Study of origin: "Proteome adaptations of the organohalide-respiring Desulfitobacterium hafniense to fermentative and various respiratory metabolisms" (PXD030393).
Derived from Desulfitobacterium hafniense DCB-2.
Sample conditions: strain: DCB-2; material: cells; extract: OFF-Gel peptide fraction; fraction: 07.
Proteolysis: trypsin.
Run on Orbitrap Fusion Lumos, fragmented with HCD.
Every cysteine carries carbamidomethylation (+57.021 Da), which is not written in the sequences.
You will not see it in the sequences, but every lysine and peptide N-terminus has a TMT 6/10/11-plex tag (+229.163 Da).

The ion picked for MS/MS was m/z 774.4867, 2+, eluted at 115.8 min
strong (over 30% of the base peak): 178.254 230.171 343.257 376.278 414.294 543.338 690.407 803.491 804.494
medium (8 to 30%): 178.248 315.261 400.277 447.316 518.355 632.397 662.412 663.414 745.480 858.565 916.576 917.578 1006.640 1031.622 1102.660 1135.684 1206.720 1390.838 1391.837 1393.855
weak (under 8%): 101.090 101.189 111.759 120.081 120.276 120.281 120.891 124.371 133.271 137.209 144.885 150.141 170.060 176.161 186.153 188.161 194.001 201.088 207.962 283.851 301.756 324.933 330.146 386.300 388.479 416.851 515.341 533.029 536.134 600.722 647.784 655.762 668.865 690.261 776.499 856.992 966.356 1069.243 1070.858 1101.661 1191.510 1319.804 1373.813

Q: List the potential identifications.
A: LAEFLINAAK
Posterior probability: 99%
Also possible: nothing close

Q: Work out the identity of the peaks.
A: 230.17: whole tag, 543.34: b3, 690.41: b4, 803.49: b5, 343.26: b1, 376.28: y1, 414.29: b2, 315.26: a1, 447.32: y2, 632.40: y4, 518.36: y3, 745.48: y5, 858.57: y6, 916.58: b6, 662.41: a4, 1101.66: b8, 386.30: a2, 515.34: a3, 120.08: immonium F

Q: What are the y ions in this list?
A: y1, y2, y3, y4, y5 and y6.

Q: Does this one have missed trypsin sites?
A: No missed sites.

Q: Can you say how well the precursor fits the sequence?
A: The theoretical value, m/z 774.4817, yields a relative error of +6.4 ppm.

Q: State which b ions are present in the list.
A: b1, b2, b3, b4, b5, b6 and b8.